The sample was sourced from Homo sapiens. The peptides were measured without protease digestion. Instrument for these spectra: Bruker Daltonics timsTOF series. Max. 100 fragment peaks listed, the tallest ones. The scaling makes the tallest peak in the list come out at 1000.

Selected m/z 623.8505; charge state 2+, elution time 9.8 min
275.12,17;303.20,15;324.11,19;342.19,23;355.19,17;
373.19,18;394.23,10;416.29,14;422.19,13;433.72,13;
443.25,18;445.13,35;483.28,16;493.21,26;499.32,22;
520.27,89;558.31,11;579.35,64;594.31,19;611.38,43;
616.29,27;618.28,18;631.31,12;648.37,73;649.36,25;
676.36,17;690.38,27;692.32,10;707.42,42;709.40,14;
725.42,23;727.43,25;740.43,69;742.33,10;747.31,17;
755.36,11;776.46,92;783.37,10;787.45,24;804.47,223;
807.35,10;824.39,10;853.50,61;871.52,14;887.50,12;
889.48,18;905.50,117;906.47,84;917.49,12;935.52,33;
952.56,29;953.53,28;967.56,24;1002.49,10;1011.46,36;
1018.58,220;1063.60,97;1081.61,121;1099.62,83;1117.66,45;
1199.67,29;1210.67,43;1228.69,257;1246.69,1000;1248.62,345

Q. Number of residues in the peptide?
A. Residues: 10.

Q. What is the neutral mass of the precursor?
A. First m/z − 1.00728, then × 2: 1245.686 Da.

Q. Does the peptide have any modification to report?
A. None.

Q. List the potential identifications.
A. {"EVIEKKPEKF": 0.99}

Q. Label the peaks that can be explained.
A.
342.19 b(3)
483.28 internal EKKP
499.32 internal IEKK
520.27 y(4)
648.37 y(5)
709.40 b(6)-H2O
727.43 b(6)
776.46 y(6)
887.50 y(7)-H2O
905.50 y(7)
935.52 b(8)-H2O
953.53 b(8)
1018.58 y(8)
1063.60 b(9)-H2O
1081.61 b(9)
1099.62 y(9)-H2O
1117.66 y(9)
1246.69 parent

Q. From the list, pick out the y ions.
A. y4, y5, y6, y7, y8 and y9.

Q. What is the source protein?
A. Phosphatidate phosphatase LPIN1 (LPIN1, Q14693), residues 766 to 775 (not unique: other genes encoding it, 1).

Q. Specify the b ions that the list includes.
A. b3, b6, b8 and b9.